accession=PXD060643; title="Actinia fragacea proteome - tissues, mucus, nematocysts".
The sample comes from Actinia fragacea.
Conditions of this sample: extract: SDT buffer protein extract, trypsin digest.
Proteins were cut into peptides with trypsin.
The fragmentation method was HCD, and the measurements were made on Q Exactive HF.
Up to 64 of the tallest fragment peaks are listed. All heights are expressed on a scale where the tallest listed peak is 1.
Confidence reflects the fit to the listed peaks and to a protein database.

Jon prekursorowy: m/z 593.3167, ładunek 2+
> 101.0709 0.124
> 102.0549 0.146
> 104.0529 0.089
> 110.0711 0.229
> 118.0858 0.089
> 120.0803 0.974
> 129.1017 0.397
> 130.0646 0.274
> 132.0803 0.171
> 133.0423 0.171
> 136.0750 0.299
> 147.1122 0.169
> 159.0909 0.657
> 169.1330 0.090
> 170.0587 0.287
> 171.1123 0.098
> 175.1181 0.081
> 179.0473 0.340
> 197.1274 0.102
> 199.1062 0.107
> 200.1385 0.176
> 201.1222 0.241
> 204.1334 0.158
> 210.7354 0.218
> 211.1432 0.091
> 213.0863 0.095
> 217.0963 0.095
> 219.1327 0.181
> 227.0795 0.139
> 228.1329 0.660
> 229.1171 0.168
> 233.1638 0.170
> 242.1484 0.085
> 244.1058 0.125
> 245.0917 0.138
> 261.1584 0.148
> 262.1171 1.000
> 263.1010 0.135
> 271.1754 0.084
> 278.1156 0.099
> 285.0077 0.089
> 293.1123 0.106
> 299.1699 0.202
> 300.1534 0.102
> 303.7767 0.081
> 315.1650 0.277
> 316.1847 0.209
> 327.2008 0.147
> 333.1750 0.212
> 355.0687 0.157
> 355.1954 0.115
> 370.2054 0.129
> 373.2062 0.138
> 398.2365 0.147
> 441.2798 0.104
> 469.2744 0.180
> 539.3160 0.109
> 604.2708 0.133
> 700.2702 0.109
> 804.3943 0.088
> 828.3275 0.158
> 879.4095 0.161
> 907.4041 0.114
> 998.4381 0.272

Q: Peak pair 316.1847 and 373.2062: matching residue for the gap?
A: Gap of 57.0215 observed, consistent with residue mass 57.0215 for glycine (G).

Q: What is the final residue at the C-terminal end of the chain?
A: Valine, V.

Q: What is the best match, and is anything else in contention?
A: GGIVAAIC[+57.0215]AGPTV, 0.99

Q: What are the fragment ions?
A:
- 118.0858: y1
- 133.0423: C(cam) immonium
- 200.1385: a3
- 201.1222: y2-H2O
- 219.1327: y2
- 228.1329: b3
- 316.1847: y3
- 327.2008: b4
- 355.1954: y4-H2O
- 373.2062: y4
- 398.2365: b5
- 441.2798: a6
- 469.2744: b6
- 604.2708: y6

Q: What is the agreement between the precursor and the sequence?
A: By calculation the m/z is 593.3184, which means an error of -2.9 ppm.